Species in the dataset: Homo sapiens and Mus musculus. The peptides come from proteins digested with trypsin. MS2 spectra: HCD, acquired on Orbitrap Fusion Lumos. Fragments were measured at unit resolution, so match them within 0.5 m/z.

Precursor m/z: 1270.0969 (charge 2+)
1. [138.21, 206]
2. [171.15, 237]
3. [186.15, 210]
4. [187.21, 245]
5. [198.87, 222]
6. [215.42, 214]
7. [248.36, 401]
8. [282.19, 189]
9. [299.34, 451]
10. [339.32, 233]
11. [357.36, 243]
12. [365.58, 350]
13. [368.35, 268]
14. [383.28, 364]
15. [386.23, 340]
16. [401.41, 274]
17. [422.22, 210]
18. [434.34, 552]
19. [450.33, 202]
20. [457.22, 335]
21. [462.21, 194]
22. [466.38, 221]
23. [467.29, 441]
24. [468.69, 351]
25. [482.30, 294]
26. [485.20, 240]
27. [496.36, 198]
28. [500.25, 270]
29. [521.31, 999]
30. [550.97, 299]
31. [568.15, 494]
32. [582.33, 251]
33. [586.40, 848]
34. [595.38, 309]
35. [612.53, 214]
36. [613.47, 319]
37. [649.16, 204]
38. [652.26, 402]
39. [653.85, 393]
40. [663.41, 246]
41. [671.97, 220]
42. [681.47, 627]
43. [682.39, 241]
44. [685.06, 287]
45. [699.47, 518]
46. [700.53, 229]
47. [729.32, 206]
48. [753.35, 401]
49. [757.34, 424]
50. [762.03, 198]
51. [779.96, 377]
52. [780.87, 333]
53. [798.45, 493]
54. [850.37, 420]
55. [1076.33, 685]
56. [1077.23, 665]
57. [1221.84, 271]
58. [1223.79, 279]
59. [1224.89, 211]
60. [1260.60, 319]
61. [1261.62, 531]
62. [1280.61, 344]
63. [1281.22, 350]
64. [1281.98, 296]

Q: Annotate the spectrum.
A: y2 (248.36); y3 (434.34); y4 (521.31); y5 (652.26); y6 (753.35); y7 (850.37); y9 (1076.33); y10 (1223.79); y11 (1280.61); b2 (171.15); b3 (299.34); b4 (386.23); b5 (485.20); b6 (586.40); b7 (699.47); b8 (798.45); b3-NH3 (282.19); b4-H2O (368.35); b5-H2O (467.29); b7-H2O (681.47); b7 M+1 (700.53); y10 M+1 (1224.89)

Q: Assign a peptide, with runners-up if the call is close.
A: LGQSVTLVC(cam)DADGFPEPTMSWTK (0.99)